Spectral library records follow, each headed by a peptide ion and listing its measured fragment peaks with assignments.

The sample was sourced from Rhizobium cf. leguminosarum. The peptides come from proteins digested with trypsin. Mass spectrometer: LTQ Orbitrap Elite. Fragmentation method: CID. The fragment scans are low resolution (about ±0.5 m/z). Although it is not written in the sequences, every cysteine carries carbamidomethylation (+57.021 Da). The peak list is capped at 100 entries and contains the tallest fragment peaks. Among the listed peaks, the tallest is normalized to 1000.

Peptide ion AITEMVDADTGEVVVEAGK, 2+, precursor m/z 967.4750
BEGIN PEAKS
#1 1731.65 [270] "y17-18"
#2 1731.32 [155]
#3 1730.78 [126] "b17"
#4 1713.57 [109]
#5 1660.52 [313] "b16 iso1"
#6 1659.64 [288] "b16"
#7 1642.64 [90]
#8 1531.52 [380] "b15 iso1"
#9 1530.56 [447] "b15"
#10 1520.47 [87] "y15 iso1"
#11 1519.58 [130] "y15"
#12 1513.45 [201]
#13 1495.44 [94]
#14 1433.44 [95]
#15 1432.53 [151]
#16 1431.41 [282]
#17 1414.39 [98]
#18 1413.89 [117]
#19 1413.43 [119] "b14-18"
#20 1389.43 [402]
#21 1388.54 [354] "y14"
#22 1378.56 [99]
#23 1370.50 [112] "y14-18"
#24 1333.39 [361]
#25 1332.46 [167] "b13"
#26 1315.43 [96]
#27 1290.44 [822] "y13 iso1"
#28 1289.33 [1000] "y13"
#29 1288.87 [785]
#30 1288.31 [617]
#31 1287.83 [110]
#32 1280.31 [164]
#33 1279.31 [112]
#34 1271.45 [104] "y13-18"
#35 1270.96 [81]
#36 1234.47 [87] "b12 iso1"
#37 1233.43 [128] "b12"
#38 1232.38 [93]
#39 1200.82 [103]
#40 1199.94 [82]
#41 1184.46 [856]
#42 1175.37 [269]
#43 1174.30 [241]
#44 1147.14 [86]
#45 1105.29 [105]
#46 1104.47 [459]
#47 1104.24 [403] "y11 iso1"
#48 1103.40 [896] "y11"
#49 1086.32 [222] "b11-18"
#50 1085.36 [152]
#51 1049.46 [120]
#52 1048.28 [141] "b10 iso1"
#53 1047.29 [276] "b10"
#54 1038.26 [112]
#55 1029.33 [120] "b10-18"
#56 1028.93 [96]
#57 1006.28 [81]
#58 989.30 [194] "y10 iso1"
#59 988.44 [339] "y10"
#60 959.37 [310] "parent-17^2"
#61 951.81 [99]
#62 950.45 [188]
#63 949.95 [138]
#64 949.27 [94]
#65 947.27 [112]
#66 946.14 [270]
#67 936.20 [126]
#68 929.27 [130]
#69 911.14 [148]
#70 907.20 [88]
#71 906.21 [152]
#72 897.53 [143]
#73 888.35 [238] "y9 iso1"
#74 887.36 [504] "y9"
#75 875.73 [294]
#76 875.29 [176] "y17^2"
#77 859.57 [440]
#78 859.11 [273]
#79 853.25 [83]
#80 847.27 [330]
#81 838.43 [96]
#82 832.20 [144] "b8 iso1"
#83 831.26 [292] "b8"
#84 824.63 [93]
#85 813.20 [188] "b8-18"
#86 804.78 [115]
#87 764.26 [85]
#88 761.12 [129]
#89 760.14 [145] "b7"
#90 751.99 [206]
#91 734.12 [147]
#92 701.11 [122]
#93 645.09 [225] "b6"
#94 602.18 [292] "y6"
#95 546.08 [178] "b5"
#96 528.11 [161] "b5-18"
#97 503.03 [242] "y5"
#98 500.93 [145]
#99 404.10 [277] "y4"
#100 325.00 [185]
END PEAKS
Assignment confidence: 0.99

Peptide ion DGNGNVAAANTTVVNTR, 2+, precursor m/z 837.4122
BEGIN PEAKS
#1 1499.49 [36] "b16"
#2 1399.26 [28]
#3 1330.66 [29] "y13"
#4 1285.55 [55] "b14 iso1"
#5 1284.47 [129] "b14"
#6 1267.47 [85] "b14-17"
#7 1266.53 [59] "b14-18"
#8 1217.70 [52] "y12 iso1"
#9 1216.55 [162] "y12"
#10 1186.37 [76] "b13 iso1"
#11 1185.37 [124] "b13"
#12 1168.37 [117]
#13 1167.40 [136] "b13-18"
#14 1151.47 [44]
#15 1150.29 [80]
#16 1132.30 [29]
#17 1118.53 [364] "y11 iso1"
#18 1117.53 [1000] "y11"
#19 1101.55 [40] "y11-17 iso1"
#20 1100.46 [95] "y11-17"
#21 1099.47 [61] "y11-18"
#22 1086.39 [34] "b12"
#23 1068.37 [30] "b12-18"
#24 1047.39 [238] "y10 iso1"
#25 1046.40 [682] "y10"
#26 1029.39 [89] "y10-17"
#27 1028.45 [53] "y10-18"
#28 985.21 [48] "b11"
#29 976.36 [199] "y9 iso1"
#30 975.39 [722] "y9"
#31 968.37 [56]
#32 958.39 [35]
#33 957.46 [87] "y9-18"
#34 905.37 [107] "y8 iso1"
#35 904.43 [448] "y8"
#36 887.27 [30]
#37 886.37 [77] "y8-18"
#38 884.28 [54] "b10"
#39 867.34 [45]
#40 850.21 [43]
#41 820.88 [35]
#42 820.20 [164]
#43 819.77 [260]
#44 819.36 [165]
#45 818.33 [49]
#46 811.37 [36]
#47 810.70 [38]
#48 807.36 [28]
#49 805.89 [43]
#50 791.36 [35] "y7 iso1"
#51 790.34 [184] "y7"
#52 772.29 [39]
#53 771.11 [47] "b9 iso1"
#54 770.20 [171] "b9"
#55 754.21 [32] "b9-17 iso1"
#56 753.20 [104] "b9-17"
#57 752.21 [67] "b9-18"
#58 751.38 [28]
#59 736.18 [31]
#60 735.18 [29]
#61 700.21 [46] "b8 iso1"
#62 699.10 [126] "b8"
#63 694.27 [37] "y14^2"
#64 690.28 [37] "y6 iso1"
#65 689.28 [151] "y6"
#66 685.77 [35]
#67 682.17 [144] "b8-17"
#68 681.16 [69] "b8-18"
#69 665.16 [65]
#70 664.11 [53]
#71 629.01 [30] "b7 iso1"
#72 628.17 [109] "b7"
#73 619.18 [32]
#74 616.19 [70]
#75 615.18 [52]
#76 611.10 [125] "b7-17"
#77 610.25 [32]
#78 594.11 [71]
#79 593.02 [35]
#80 588.19 [149] "y5"
#81 584.18 [33]
#82 575.99 [28]
#83 557.04 [209] "b6"
#84 541.03 [30] "b6-17 iso1"
#85 540.01 [140] "b6-17"
#86 538.99 [70] "b6-18"
#87 523.96 [28]
#88 522.99 [69]
#89 522.03 [79]
#90 512.02 [34]
#91 504.94 [63]
#92 494.93 [36]
#93 490.16 [68] "y4 iso1"
#94 489.10 [386] "y4"
#95 477.00 [43]
#96 440.99 [67] "b5-17"
#97 425.00 [29]
#98 423.96 [30]
#99 405.85 [40]
#100 389.99 [186] "y3"
END PEAKS
Assignment confidence: 0.99

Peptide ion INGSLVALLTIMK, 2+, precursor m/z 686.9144
BEGIN PEAKS
#1 1259.65 [84] "y12"
#2 1224.60 [77]
#3 1209.69 [43]
#4 1208.57 [94] "b12-18"
#5 1192.46 [46]
#6 1146.69 [105] "y11 iso1"
#7 1145.54 [469] "y11"
#8 1088.58 [91] "y10"
#9 1078.49 [48]
#10 1077.52 [71] "b11-18"
#11 1002.62 [66] "y9 iso1"
#12 1001.53 [245] "y9"
#13 982.37 [125] "b10"
#14 965.45 [59]
#15 964.45 [75] "b10-18"
#16 906.95 [47]
#17 889.32 [171] "y8 iso1"
#18 888.43 [814] "y8"
#19 882.37 [77] "b9 iso1"
#20 881.44 [216] "b9"
#21 865.38 [47] "b9-17 iso1"
#22 864.36 [195] "b9-17"
#23 863.43 [135] "b9-18"
#24 854.59 [49]
#25 853.20 [50]
#26 852.95 [43]
#27 851.94 [57]
#28 851.41 [44]
#29 822.46 [44]
#30 790.31 [141] "y7 iso1"
#31 789.37 [1000] "y7"
#32 771.36 [57] "y7-18"
#33 769.29 [48] "b8 iso1"
#34 768.34 [146] "b8"
#35 751.36 [123] "b8-17"
#36 750.52 [94]
#37 750.23 [72]
#38 719.35 [94] "y6 iso1"
#39 718.34 [360] "y6"
#40 706.22 [44]
#41 705.26 [60]
#42 678.84 [48]
#43 677.89 [795] "parent-18^2"
#44 677.11 [60]
#45 670.01 [175]
#46 669.19 [769]
#47 668.86 [654]
#48 668.19 [134]
#49 665.82 [57]
#50 663.77 [53]
#51 660.44 [66]
#52 659.16 [72]
#53 658.22 [108]
#54 655.21 [119] "b7"
#55 646.19 [45]
#56 638.19 [146] "b7-17"
#57 637.31 [71] "b7-18"
#58 630.26 [57] "y12^2"
#59 621.76 [75]
#60 615.97 [48]
#61 615.20 [45]
#62 611.30 [80]
#63 606.17 [79] "y5 iso1"
#64 605.20 [422] "y5"
#65 588.12 [43]
#66 584.16 [155] "b6"
#67 573.09 [53]
#68 572.02 [49]
#69 567.16 [130]
#70 566.25 [167] "b6-18"
#71 558.34 [47]
#72 556.23 [69] "a6"
#73 549.17 [66]
#74 541.97 [44]
#75 541.18 [52]
#76 539.04 [105]
#77 525.10 [58]
#78 493.18 [92] "y4 iso1"
#79 492.16 [792] "y4"
#80 487.12 [50]
#81 486.10 [73]
#82 485.18 [61] "b5"
#83 473.09 [57]
#84 471.08 [43]
#85 468.04 [152] "b5-17"
#86 467.11 [73] "b5-18"
#87 454.17 [57]
#88 450.09 [51]
#89 439.98 [58]
#90 391.15 [137] "y3"
#91 371.94 [103] "b4"
#92 357.02 [46]
#93 354.87 [98]
#94 353.93 [74]
#95 336.92 [53]
#96 284.99 [46] "b3"
#97 283.01 [45]
#98 278.00 [97] "y2"
#99 266.90 [51]
#100 227.90 [110] "b2"
END PEAKS
Assignment confidence: 0.99

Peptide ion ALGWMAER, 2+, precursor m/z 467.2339
BEGIN PEAKS
#1 820.38 [33]
#2 819.85 [11]
#3 819.36 [27]
#4 764.20 [11]
#5 759.12 [21] "b7"
#6 751.01 [16]
#7 750.22 [278] "y6 iso1"
#8 749.33 [1000] "y6"
#9 708.17 [30]
#10 707.26 [134]
#11 706.22 [355]
#12 705.21 [170]
#13 693.27 [22] "y5 iso1"
#14 692.27 [86] "y5"
#15 673.36 [21]
#16 673.11 [13]
#17 672.27 [12]
#18 643.03 [12]
#19 634.27 [12]
#20 632.41 [20]
#21 631.12 [11] "b6 iso1"
#22 630.26 [31] "b6"
#23 627.20 [14]
#24 626.32 [55]
#25 625.69 [27]
#26 599.91 [15]
#27 597.89 [20]
#28 597.53 [19]
#29 597.25 [16]
#30 592.12 [15]
#31 591.18 [48]
#32 590.30 [29]
#33 560.35 [13]
#34 559.06 [89] "b5"
#35 558.26 [16]
#36 557.36 [13]
#37 531.12 [15]
#38 507.16 [43] "y4 iso1"
#39 506.18 [417] "y4"
#40 488.24 [12]
#41 459.35 [10]
#42 458.15 [327] "parent-18^2"
#43 451.59 [15]
#44 449.66 [36]
#45 445.61 [31]
#46 444.60 [14]
#47 439.28 [11]
#48 436.60 [37]
#49 431.61 [117] "y7^2"
#50 429.05 [35] "b4 iso1"
#51 428.15 [161] "b4"
#52 419.08 [10]
#53 410.68 [15]
#54 410.08 [17]
#55 404.98 [20]
#56 404.08 [13]
#57 403.27 [10]
#58 403.00 [10]
#59 401.17 [32]
#60 400.17 [91] "a4"
#61 376.08 [18] "y3 iso1"
#62 375.02 [214] "y3"
#63 354.06 [12]
#64 342.08 [39]
#65 336.11 [13]
#66 304.90 [11]
#67 303.99 [46] "y2"
#68 299.91 [21]
#69 289.95 [12]
#70 268.91 [10]
#71 243.90 [30]
#72 241.91 [49] "b3"
#73 227.93 [74]
#74 226.99 [105]
#75 200.01 [64]
#76 198.99 [93]
#77 184.91 [200] "b2"
#78 174.93 [17]
#79 157.92 [17]
#80 156.91 [175] "a2 or y1-18"
END PEAKS
Assignment confidence: 0.99